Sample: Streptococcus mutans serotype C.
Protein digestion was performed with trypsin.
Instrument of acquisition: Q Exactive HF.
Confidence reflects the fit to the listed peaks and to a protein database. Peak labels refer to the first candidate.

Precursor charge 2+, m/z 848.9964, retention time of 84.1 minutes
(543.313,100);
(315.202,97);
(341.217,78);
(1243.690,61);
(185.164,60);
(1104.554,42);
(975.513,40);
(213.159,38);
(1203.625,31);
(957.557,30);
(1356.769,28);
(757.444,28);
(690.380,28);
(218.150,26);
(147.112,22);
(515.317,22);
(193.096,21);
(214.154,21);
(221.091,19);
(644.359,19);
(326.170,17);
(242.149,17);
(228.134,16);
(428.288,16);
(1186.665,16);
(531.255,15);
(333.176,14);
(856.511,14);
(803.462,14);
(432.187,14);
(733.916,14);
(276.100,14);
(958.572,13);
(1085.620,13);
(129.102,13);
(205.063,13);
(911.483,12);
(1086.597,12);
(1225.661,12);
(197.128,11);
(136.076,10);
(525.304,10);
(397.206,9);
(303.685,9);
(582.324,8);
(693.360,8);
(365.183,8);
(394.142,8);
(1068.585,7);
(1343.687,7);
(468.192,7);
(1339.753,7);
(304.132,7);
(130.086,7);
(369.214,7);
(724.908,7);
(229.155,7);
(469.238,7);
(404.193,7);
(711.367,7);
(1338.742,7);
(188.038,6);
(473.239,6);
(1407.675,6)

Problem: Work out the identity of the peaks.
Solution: y1 147.112 | y2 218.150 | y3 315.202 | y4 428.288 | y5 515.317 | y6 644.359 | y7 757.444 | y8 856.511 | y9 957.557 | y10 1085.620 | y10^2+ 543.313 | y11 1186.665 | y12 1243.690 | y13 1356.769 | b2 213.159 | b3 341.217 | y1-H2O 129.102 | y1-NH3 130.086 | y10-NH3 1068.585 | y13-NH3 1339.753 | y14-H2O^2+ 733.916 | a2 185.164 | int QL-CO 214.154 | int VQ 228.134 | int QL 242.149 | int SLPA 369.214

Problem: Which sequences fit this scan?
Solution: LVQLGTQTVLESLPAK (prob. 0.99)
Probable second peptide in the scan: GYAGM(+15.99)VEGDIFPLDAK/2 at m/z 849.91, with b2 221.091 | y3 333.176 | y6 690.380 | y7 803.462 | y9 975.513 | y10 1104.554 | y11 1203.625 | y13 1407.675